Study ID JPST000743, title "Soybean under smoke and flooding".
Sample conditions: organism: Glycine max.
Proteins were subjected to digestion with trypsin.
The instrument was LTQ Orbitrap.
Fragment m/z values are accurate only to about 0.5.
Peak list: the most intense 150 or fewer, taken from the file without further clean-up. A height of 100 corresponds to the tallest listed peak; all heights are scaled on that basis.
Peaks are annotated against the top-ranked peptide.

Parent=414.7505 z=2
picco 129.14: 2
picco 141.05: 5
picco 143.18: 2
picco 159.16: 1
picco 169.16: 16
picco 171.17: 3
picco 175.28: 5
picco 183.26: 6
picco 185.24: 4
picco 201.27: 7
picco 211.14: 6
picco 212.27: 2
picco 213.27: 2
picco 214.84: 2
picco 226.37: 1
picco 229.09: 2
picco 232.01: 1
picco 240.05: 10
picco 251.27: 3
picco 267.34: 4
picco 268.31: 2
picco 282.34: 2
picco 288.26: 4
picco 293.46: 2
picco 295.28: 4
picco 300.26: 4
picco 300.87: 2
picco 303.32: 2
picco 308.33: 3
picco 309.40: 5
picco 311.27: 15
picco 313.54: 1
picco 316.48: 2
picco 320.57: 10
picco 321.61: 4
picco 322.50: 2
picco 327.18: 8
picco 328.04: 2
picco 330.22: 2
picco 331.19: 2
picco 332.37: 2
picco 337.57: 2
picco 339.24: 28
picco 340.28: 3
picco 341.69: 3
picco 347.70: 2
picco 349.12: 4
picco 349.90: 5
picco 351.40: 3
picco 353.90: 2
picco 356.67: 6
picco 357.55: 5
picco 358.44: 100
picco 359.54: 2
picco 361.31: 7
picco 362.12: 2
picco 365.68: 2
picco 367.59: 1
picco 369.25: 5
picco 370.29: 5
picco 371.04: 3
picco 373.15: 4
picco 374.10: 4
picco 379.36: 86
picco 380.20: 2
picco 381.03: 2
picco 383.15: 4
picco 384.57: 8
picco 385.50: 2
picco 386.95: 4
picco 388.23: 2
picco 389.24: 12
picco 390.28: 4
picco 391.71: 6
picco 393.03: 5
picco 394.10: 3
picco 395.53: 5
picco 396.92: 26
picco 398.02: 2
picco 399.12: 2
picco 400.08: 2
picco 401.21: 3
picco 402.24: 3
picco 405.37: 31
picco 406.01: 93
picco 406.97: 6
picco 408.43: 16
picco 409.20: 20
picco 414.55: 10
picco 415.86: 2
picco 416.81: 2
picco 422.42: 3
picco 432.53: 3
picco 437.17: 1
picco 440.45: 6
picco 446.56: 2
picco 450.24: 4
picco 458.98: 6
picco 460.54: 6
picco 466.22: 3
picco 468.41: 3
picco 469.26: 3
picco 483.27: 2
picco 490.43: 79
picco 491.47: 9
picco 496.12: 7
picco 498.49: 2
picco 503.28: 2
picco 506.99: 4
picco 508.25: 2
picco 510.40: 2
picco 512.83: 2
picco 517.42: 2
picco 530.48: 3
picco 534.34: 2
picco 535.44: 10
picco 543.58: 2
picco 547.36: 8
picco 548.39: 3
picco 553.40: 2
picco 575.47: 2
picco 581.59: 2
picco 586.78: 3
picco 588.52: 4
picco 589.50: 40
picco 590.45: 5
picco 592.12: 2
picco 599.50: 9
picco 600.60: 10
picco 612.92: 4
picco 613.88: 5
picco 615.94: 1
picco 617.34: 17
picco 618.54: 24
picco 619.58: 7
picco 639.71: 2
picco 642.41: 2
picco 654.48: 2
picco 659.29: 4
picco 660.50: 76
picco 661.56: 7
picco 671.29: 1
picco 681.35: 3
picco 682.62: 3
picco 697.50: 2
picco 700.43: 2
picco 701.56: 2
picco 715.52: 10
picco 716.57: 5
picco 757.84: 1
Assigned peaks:
- y1 +R, 175.28
- y2 +I, 288.26
- y3 +T, 389.24
- y4 +T, 490.43
- y5 +V, 589.50
- y6 +A, 660.50
- y7++ +P, 379.36
- b2 +AP, 169.16
- b3 +A, 240.05
- b4 +V, 339.24
- a4, 311.27
- prec-H2O++, 406.01
- y3 isotope, 390.28
- y4 isotope, 491.47
- y5 isotope, 590.45
- y6 isotope, 661.56
Ranking: {"APAVTTIR": 0.99}
Elemental formula: C36H65N11O11; Calculated monoisotopic mass: 827.4865 Da; Precursor error: -0.1 ppm; Backbone bonds with an ion: 7 of 7; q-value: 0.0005; Precursor neutral mass: 827.486 Da; Order not shown by the fragments: none